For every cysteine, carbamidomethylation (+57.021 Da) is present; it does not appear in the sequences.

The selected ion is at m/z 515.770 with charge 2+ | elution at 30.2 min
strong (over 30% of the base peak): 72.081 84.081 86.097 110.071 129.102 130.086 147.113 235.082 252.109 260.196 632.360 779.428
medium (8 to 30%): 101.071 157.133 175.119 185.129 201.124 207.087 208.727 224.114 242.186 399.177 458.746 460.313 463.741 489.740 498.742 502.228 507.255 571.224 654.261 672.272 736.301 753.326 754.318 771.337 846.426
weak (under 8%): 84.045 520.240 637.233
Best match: NHFGDTVLK
P(correct): 99%
Close rivals: none
Modified residues: none
Formula: C46H71N13O14
Share of listed intensity explained: 84%
Measured neutral mass: 1029.525 Da
Stretches of unproven order: G4-D5
Fragment ions:
mz,ion
72.081,imm(V)
84.081,imm(K-NH3)
86.097,imm(L/I)
110.071,imm(H)
129.102,y(1)-H2O
130.086,y(1)-NH3
147.113,y(1)
201.124,int. TV
224.114,a(2)
235.082,b(2)-NH3
242.186,y(2)-H2O
252.109,b(2)
260.196,y(2)
399.177,b(3)
458.746,y(8)^2+
460.313,y(4)
507.255,parent-NH3^2+
571.224,b(5)
632.360,y(6)
654.261,b(6)-H2O
672.272,b(6)
753.326,b(7)-H2O
754.318,b(7)-NH3
771.337,b(7)
779.428,y(7)

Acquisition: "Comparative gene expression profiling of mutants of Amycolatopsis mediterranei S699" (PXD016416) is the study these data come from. Derived from Amycolatopsis mediterranei S699. Sample conditions: material: cells. Protease: trypsin. Note that the instrument was Q Exactive.